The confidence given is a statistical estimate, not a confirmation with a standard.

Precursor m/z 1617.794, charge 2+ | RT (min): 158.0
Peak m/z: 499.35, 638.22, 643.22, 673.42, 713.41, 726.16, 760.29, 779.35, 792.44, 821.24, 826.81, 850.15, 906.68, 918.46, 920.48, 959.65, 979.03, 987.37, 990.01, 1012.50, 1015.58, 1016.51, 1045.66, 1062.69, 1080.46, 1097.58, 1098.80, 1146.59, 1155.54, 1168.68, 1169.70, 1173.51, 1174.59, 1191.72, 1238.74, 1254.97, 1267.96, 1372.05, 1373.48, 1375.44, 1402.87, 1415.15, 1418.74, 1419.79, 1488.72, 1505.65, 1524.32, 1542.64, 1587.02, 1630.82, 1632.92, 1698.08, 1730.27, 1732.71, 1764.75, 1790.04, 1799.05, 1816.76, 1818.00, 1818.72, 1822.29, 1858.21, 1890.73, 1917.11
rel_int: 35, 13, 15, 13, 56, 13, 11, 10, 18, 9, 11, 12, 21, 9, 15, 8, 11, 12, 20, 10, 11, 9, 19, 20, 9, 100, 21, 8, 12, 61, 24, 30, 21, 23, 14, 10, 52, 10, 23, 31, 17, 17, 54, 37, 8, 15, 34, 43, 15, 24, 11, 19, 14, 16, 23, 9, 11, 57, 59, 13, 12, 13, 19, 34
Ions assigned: y5 = 499.35; y7 = 713.41; y11 = 1097.58; y12 = 1168.68; y13 = 1267.96; y16 = 1630.82; y18 = 1816.76; b10 = 1062.69; b13 = 1418.74; b14 = 1505.65; y18-H2O = 1799.05; b7-NH3 = 760.29; b9-H2O = 987.37; b10-NH3 = 1045.66; b11-NH3 = 1173.51; b14-NH3 = 1488.72; y12 13C = 1169.70; b11-NH3 13C = 1174.59; b13 13C = 1419.79
Candidates, best first:
- NVDVDAYEVGQEVSVDTFVAGDVIDVTGVSK[Label:13C(6)15N(2)]: probable, 90%
Modifications: a heavy SILAC label on K31; Chemical formula: C134[13C]6H220N32[15N]2O53; Bond coverage: 9 of 30; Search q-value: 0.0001; Protein's organism: Staphylococcus aureus; Observed mass: 3233.573 Da; Order taken from the database: N1-G10, Q11-V13, D16-F18, G21-I24, D25-V26, T27-K31

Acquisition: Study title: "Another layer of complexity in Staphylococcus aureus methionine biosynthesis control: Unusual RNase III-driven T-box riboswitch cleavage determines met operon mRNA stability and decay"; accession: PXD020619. The sample was prepared from Staphylococcus aureus subsp. aureus str. Newman. The proteins had been digested by trypsin. MS/MS fragmentation: CID. The fragment scans are low resolution (about ±0.5 m/z).